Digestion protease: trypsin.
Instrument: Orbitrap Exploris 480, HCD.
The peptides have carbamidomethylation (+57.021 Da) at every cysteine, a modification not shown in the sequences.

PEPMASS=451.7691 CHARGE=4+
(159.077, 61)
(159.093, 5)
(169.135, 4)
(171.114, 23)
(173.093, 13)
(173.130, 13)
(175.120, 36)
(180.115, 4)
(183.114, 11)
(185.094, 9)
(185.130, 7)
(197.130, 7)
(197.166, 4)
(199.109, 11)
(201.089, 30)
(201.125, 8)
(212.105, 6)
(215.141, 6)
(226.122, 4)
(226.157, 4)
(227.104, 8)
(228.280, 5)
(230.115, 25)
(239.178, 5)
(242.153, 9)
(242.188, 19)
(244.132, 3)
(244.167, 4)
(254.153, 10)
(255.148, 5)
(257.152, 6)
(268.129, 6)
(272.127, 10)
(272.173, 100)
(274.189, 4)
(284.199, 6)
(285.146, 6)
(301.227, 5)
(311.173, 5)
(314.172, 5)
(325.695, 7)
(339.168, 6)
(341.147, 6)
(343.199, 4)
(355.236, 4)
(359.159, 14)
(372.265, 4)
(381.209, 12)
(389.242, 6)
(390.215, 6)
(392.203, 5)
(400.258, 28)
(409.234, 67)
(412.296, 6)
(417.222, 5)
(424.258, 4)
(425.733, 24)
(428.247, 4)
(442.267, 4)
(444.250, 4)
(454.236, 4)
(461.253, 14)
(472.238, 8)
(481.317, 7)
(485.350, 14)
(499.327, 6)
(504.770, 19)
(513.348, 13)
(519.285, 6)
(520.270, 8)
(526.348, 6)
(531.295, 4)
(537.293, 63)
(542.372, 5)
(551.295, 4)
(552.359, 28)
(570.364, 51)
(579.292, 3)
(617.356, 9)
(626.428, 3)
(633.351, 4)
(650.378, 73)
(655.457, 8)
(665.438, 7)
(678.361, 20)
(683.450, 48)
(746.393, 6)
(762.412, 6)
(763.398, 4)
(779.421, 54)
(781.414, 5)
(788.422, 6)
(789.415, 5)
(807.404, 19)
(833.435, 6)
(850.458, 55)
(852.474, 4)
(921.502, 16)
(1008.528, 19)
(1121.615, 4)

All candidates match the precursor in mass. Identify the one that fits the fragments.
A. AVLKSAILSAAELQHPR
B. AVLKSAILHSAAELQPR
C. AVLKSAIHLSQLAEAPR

The answer is AVLKSAILSAAELQHPR, option A. Matches (b and y ions) = 21 for A, 11 for B and 9 for C.

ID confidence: very strong, 99%
Labelled peaks: y2 272.173; y5 650.378; y3 409.234; y4 537.293; int SA 159.077; y7 850.458; y6 779.421; b6 570.364; b7 683.450; y1 175.120; int AE 201.089; b6-H2O 552.359; int LKSA 400.258; int SAA 230.115; y7^2 425.733; b2 171.114; y9 1008.528; int LK 242.188; y9^2 504.770; y8 921.502; y8^2 461.253; int SAAE 359.159; int AE-CO 173.093; int LS-CO 173.130; y6-H2O^2 381.209; int LS-H2O 183.114; int AAE 272.127; int LQ 242.153; int LS 201.125; a7 655.457; y4-NH3 520.270; y5^2 325.695; b7-H2O 665.438; int AI 185.130; b5-H2O 481.317; b4 412.296; b5 499.327; y6^2 390.215; y4-H2O 519.285; int SAA-H2O 212.105; y7-NH3 833.435; b3 284.199; y7-NH3^2 417.222; y3-NH3 392.203; y2-NH3 255.148; a6 542.372; int AEL 314.172; y5-NH3 633.351; y10 1121.615; int LSAA 343.199